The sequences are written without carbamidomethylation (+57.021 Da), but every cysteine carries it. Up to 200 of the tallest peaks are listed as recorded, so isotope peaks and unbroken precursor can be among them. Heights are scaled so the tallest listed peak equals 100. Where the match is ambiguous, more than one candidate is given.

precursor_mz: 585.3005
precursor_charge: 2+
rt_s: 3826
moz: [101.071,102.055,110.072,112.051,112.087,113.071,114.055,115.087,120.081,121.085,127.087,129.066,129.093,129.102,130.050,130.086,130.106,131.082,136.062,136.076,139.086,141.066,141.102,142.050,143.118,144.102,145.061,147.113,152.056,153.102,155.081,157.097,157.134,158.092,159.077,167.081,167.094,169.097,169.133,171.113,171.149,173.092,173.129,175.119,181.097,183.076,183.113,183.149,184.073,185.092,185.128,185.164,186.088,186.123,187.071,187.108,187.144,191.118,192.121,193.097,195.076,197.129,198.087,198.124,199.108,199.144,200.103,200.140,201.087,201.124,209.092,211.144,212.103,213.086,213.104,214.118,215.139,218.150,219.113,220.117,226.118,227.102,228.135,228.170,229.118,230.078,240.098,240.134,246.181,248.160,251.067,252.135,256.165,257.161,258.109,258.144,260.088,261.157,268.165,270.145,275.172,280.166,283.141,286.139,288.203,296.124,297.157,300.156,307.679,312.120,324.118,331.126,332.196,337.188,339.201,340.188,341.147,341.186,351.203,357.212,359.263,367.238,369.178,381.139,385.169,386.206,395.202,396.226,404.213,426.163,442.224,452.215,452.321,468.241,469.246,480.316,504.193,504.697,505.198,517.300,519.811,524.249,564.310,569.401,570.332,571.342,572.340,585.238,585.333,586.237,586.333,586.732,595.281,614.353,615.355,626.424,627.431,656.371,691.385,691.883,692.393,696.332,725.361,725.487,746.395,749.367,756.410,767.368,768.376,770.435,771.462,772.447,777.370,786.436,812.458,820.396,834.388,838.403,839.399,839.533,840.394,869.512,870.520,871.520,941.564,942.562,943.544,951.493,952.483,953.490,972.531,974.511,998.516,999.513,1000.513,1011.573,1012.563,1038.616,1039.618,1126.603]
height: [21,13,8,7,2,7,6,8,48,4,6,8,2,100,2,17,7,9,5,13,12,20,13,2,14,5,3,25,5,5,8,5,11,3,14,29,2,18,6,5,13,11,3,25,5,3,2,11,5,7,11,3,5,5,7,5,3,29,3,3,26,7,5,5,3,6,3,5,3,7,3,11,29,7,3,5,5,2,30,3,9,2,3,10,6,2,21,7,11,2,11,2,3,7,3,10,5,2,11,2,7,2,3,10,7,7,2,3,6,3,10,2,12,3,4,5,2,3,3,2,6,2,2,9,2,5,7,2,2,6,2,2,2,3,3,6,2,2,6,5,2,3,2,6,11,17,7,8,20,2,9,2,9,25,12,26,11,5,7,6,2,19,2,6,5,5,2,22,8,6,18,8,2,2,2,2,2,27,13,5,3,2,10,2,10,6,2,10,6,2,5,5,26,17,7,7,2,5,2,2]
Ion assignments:
- 175.119: y1 +R
- 395.202: y3 +GY
- 524.249: y4 +E
- 595.281: y5 +A
- 696.332: y6 +T
- 767.368: y7 +A
- 838.403: y8 +A
- 951.493: y9 +L
- 219.113: b2 +AF
- 332.196: b3 +L
- 158.092: y1-NH3
- 749.367: y7-H2O
- 820.396: y8-H2O
- 191.118: a2
- 240.098: int AEG-H2O
- 256.165: int LAA
- 258.109: int AEG
- 357.212: int LAAT
- 102.055: E immonium
- 112.087: R-NH3 immonium
- 120.081: F immonium
- 136.076: Y immonium
- 121.085: F immonium isotope
- 192.121: a2 isotope
- 220.117: b2 isotope
- 768.376: y7 isotope
- 839.399: y8 isotope
Possible sequences:
#1 AFLAATAEGYR [very strong]
Modified residues: none
Elemental formula: C53H80N14O16
Calculated monoisotopic mass: 1168.5877 Da
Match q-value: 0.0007
Species: Chlorella vulgaris
Observed mass: 1168.586 Da

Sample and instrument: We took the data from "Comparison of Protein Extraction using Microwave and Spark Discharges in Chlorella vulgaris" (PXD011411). The sample analysed here came from Chlorella vulgaris. Recorded for this sample: material: whole cells; treatment: spark discharge; extract: pellet; time: directly processed. Digestion enzyme: trypsin. Instrument: Q Exactive (fragmentation by HCD).